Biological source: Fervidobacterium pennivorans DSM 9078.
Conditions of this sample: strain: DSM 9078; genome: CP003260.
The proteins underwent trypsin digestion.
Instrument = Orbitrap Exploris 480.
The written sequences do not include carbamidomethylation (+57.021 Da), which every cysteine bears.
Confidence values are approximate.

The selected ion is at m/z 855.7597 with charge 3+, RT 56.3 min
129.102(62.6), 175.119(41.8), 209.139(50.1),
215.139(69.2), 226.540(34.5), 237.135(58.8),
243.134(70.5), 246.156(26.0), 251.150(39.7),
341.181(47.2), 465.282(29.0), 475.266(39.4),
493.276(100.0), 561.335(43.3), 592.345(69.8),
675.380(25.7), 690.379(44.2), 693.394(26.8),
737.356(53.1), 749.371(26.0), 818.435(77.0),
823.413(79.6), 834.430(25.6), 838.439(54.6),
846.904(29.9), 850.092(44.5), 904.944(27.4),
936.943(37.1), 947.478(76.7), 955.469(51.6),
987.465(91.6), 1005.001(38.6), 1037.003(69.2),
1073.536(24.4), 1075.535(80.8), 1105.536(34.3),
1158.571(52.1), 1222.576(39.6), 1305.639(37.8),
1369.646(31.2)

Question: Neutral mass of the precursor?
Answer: Subtract 1.00728 from the m/z and multiply the result by 3: 2564.257 Da.

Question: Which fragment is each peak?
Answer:
| m/z | ion |
|---|---|
| 175.119 | y1 |
| 246.156 | y2 |
| 561.335 | y5 |
| 690.379 | y6 |
| 818.435 | y7 |
| 947.478 | y8 |
| 1075.535 | y9 |
| 1222.576 | y10 |
| 1369.646 | y11 |
| 749.371 | y12^2+ |
| 936.943 | y15^2+ |
| 987.465 | y16^2+ |
| 1037.003 | y17^2+ |
| 1105.536 | y18^2+ |
| 243.134 | b2 |
| 493.276 | b4 |
| 592.345 | b5 |
| 693.394 | b6 |
| 1158.571 | y10-CH4SO |
| 1305.639 | y11-CH4SO |
| 846.904 | y14-NH3^2+ |
| 904.944 | y15-CH4SO^2+ |
| 955.469 | y16-CH4SO^2+ |
| 1005.001 | y17-CH4SO^2+ |
| 1073.536 | y18-CH4SO^2+ |
| 475.266 | b4-H2O |
| 675.380 | b6-H2O |
| 838.439 | b7-H2O |
| 737.356 | b12-NH3^2+ |
| 215.139 | a2 |
| 465.282 | a4 |
| 834.430 | p-CH4SO^3+ |
| 850.092 | p-NH3^3+ |
| 209.139 | int(HV-CO) |
| 237.135 | int(HV) |
| 251.150 | int(IH) |
| 341.181 | int(PDK) |

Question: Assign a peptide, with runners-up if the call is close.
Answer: EIIHVTYPDKFM[Oxidation]QEQETTIAR
Assignment confidence: confident

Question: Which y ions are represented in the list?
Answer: y1, y2, y5, y6, y7, y8, y9, y10, y11, y12, y15, y16, y17 and y18.

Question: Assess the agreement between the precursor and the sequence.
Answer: From the calculated m/z, 855.7600, an error of -0.3 ppm follows.

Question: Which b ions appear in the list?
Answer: b2, b4, b5 and b6.

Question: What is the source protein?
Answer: DUF3798 domain-containing protein (Ferpe_1690, H9UE05), residues 52 to 72.